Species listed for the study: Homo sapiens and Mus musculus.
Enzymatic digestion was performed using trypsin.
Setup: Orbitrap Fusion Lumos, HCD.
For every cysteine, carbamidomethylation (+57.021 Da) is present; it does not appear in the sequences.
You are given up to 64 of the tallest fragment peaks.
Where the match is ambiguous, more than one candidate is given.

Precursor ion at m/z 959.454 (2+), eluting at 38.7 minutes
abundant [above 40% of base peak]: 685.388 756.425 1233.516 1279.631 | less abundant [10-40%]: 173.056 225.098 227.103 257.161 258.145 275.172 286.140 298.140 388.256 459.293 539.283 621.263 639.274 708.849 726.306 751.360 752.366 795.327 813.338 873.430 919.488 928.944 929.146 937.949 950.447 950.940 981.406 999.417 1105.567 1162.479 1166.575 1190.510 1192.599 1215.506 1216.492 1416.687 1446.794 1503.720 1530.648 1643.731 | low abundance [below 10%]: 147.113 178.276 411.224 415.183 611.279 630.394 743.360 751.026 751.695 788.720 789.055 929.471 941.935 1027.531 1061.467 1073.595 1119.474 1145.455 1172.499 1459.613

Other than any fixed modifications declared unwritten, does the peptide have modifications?
Yes, this peptide carries carbamylation on the N-terminus.

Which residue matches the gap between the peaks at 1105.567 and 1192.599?
Subtraction gives 87.032, which matches the residue mass of serine (S) (87.032).

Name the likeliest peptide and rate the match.
(+43.01)-ELESHSSWYAPEALQK
Confidence in the match: good, 90%
Other contenders: n/a

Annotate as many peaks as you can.
147.113 y1, 173.056 b1, 225.098 int. SH, 227.103 int. PE, 257.161 y2-H2O, 258.145 a2, 275.172 y2, 286.140 b2, 298.140 int. APE, 388.256 y3, 411.224 int. PEAL, 415.183 b3, 459.293 y4, 539.283 int. PEALQ, 611.279 a5, 621.263 b5-H2O, 639.274 b5, 685.388 y6, 708.849 y12^2, 726.306 b6, 743.360 y13-H2O^2, 752.366 y13^2, 756.425 y7, 795.327 b7-H2O, 813.338 b7, 873.430 y15^2, 919.488 y8, 950.447 p-H2O^2, 950.940 p-NH3^2, 981.406 b8-H2O, 999.417 b8, 1105.567 y9, 1162.479 b9, 1192.599 y10, 1215.506 b10-H2O, 1233.516 b10, 1279.631 y11, 1416.687 y12, 1459.613 b12, 1503.720 y13, 1530.648 b13, 1643.731 b14

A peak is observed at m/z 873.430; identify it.
Ion: y15^2. m/z: 873.430. Corresponds to the last 15 residues (LESHSSWYAPEALQK), charge 2+.

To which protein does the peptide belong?
Stromal interaction molecule 1 (STIM1, Q13586, Homo sapiens), residues 334 to 349 (shared; other genes: 1).

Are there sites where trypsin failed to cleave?
The peptide contains none.